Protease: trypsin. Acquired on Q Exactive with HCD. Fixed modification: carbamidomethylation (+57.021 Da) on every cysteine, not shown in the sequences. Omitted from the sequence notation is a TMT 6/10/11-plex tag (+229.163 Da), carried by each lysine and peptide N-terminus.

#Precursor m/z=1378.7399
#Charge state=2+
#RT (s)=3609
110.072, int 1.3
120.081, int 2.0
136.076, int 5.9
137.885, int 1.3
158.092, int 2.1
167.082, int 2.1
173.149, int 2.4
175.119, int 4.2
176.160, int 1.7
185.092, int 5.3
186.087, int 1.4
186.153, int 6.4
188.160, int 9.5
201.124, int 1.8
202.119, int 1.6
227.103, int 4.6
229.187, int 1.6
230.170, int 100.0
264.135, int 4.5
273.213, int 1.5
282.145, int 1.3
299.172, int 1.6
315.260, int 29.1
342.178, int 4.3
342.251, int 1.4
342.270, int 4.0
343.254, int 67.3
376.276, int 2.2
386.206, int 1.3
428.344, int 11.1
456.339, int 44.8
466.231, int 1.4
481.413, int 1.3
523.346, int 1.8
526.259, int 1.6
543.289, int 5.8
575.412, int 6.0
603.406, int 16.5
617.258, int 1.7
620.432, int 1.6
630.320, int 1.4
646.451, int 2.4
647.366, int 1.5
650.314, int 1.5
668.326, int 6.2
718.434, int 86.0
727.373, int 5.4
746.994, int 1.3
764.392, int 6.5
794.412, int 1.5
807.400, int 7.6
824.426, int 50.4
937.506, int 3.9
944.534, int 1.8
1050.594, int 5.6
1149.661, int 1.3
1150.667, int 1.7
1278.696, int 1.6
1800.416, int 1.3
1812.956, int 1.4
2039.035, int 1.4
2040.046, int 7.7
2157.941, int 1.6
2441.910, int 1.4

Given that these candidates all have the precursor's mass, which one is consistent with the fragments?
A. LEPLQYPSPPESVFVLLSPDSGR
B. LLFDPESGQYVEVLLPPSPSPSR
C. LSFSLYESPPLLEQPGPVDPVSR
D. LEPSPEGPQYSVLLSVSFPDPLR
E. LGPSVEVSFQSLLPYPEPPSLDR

LLFDPESGQYVEVLLPPSPSPSR, candidate B.

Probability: 99%
Explained peaks: intact tag at 230.17, b4 at 718.43, b1 at 343.25, y8 at 824.43, b2 at 456.34, a1 at 315.26, b3 at 603.41, a2 at 428.34, y8-NH3 at 807.40, a3 at 575.41, Y immonium at 136.08, y5 at 543.29, y10 at 1050.59, y7 at 727.37, internal-PS at 185.09, internal-PE at 227.10, internal-PPS-H2O at 264.14, y3-NH3 at 342.18, y1 at 175.12, y9 at 937.51, internal-PS-H2O at 167.08, y1-NH3 at 158.09, F immonium at 120.08, b6 at 944.53, y11+i at 1150.67, y5-NH3 at 526.26, y12 at 1278.70, internal-PPSPS at 466.23, y6 at 630.32, y17 at 1812.96, y19 at 2039.04, internal-GQ at 186.09, y11 at 1149.66, internal-PPS at 282.15